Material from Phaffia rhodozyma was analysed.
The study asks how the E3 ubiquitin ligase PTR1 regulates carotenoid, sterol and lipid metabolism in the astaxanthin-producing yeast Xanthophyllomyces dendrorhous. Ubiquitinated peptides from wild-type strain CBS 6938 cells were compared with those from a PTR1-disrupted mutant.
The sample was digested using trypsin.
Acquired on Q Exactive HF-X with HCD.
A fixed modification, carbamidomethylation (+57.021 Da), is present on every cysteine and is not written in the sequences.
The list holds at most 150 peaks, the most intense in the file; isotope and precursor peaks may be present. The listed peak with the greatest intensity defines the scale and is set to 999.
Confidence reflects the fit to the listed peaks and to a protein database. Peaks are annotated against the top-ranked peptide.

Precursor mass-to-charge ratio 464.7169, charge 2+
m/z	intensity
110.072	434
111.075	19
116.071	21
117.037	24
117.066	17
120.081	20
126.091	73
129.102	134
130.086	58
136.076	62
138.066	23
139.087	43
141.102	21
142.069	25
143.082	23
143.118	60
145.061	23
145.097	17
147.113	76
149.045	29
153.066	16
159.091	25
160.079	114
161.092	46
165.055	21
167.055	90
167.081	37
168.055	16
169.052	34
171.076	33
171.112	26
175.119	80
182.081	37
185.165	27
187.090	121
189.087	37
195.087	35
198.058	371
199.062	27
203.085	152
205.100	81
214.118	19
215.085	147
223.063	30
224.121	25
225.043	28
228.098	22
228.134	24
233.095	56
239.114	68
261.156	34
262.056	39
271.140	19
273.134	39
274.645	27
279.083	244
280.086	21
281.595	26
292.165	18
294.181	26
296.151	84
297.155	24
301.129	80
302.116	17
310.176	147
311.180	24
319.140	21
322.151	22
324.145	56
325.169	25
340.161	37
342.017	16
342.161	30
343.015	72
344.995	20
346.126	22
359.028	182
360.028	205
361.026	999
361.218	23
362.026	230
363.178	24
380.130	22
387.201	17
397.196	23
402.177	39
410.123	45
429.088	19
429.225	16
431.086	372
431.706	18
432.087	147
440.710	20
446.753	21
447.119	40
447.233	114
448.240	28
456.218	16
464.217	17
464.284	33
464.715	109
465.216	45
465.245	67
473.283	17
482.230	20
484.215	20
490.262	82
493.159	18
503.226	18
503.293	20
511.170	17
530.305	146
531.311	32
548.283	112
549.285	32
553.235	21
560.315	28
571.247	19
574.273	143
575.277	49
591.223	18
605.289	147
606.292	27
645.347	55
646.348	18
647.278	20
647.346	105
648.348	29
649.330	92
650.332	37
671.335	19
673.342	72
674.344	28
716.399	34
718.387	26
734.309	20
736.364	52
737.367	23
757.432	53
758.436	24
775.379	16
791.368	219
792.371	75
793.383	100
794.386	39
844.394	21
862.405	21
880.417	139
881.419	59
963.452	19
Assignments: 175.119 y1 +R, 361.218 y3 +SV, 490.262 y4 +E, 605.289 y5 +D, 791.368 y6 +W, 324.145 b2 +HW, 296.151 a2, 464.715 prec²⁺, 110.072 imm. H, 159.091 imm. W, 111.075 imm. H M+1, 297.155 a2 M+1, 465.216 prec²⁺ M+1, 606.292 y5 M+1, 792.371 y6 M+1
ID: HWDESVR [highly likely]
Modifications: none
Theoretical neutral mass: 927.4199 Da
Precursor mass error: -0.7 ppm
Source protein: Nucleolar complex-associated protein 3 (A0A0F7SE91)
Protein positions: 902-908
Taxon: Phaffia rhodozyma
Measured neutral mass: 927.419 Da
Order taken from the database: S5-V6